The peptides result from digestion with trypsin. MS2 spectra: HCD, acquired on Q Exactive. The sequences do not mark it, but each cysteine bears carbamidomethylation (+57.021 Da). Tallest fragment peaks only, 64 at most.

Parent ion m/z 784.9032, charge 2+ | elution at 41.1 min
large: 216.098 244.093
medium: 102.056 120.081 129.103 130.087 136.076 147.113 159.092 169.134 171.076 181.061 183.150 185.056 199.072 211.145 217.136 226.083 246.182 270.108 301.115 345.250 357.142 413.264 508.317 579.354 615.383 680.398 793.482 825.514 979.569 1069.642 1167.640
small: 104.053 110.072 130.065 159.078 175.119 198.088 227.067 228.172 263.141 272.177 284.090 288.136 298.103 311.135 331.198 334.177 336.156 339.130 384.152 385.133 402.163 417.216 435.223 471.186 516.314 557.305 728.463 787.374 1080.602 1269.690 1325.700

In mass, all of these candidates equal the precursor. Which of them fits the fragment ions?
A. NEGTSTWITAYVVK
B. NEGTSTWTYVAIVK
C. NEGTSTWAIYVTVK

NEGTSTWITAYVVK, choice A. Count of matched b and y ions: 13 for A, 10 for B and 10 for C.

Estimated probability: 99%
Fragment ions: 102.056: imm(E), 129.103: y1-H2O, 130.087: y1-NH3, 136.076: imm(Y), 147.113: y1, 159.078: internal GT, 159.092: imm(W), 216.098: a2, 226.083: b2-H2O, 227.067: b2-NH3, 228.172: y2-H2O, 244.093: b2, 246.182: y2, 263.141: internal YV, 284.090: b3-NH3, 288.136: internal TW, 301.115: b3, 334.177: internal AYV, 336.156: internal TAY, 345.250: y3, 384.152: b4-H2O, 385.133: b4-NH3, 402.163: b4, 435.223: internal TAYV, 471.186: b5-H2O, 508.317: y4, 579.354: y5, 680.398: y6, 793.482: y7, 979.569: y8, 1080.602: y9, 1167.640: y10